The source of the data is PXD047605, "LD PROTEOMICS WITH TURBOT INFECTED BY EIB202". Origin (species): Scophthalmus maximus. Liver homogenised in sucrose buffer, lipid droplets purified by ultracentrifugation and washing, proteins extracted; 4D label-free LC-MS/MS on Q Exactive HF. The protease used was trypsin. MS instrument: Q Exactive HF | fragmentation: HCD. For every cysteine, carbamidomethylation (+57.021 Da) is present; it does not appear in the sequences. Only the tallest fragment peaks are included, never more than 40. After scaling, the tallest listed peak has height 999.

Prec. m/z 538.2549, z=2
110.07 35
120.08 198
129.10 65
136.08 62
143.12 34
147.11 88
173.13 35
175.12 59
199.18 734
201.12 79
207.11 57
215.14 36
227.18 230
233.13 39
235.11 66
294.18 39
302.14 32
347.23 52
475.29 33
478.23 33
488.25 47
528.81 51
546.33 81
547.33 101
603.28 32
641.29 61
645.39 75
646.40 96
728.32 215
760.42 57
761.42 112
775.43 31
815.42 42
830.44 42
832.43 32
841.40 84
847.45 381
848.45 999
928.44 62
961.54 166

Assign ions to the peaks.
120.08 imm F | 136.08 imm Y | 175.12 y(1) | 207.11 a(2) | 235.11 b(2) | 478.23 y(4) | 641.29 y(5) | 728.32 y(6) | 841.40 y(7) | 928.44 y(8)

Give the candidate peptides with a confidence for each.
FSISYSTDR
Assignment confidence: 99%
Other candidates: nothing close
Another precursor seems to contribute: LLSDVAQTVK (2+, m/z 537.31): 147.11 y(1) | 227.18 b(2) | 347.23 y(3) | 475.29 y(4) | 546.33 y(5) | 645.39 y(6) | 760.42 y(7) | 847.45 y(8)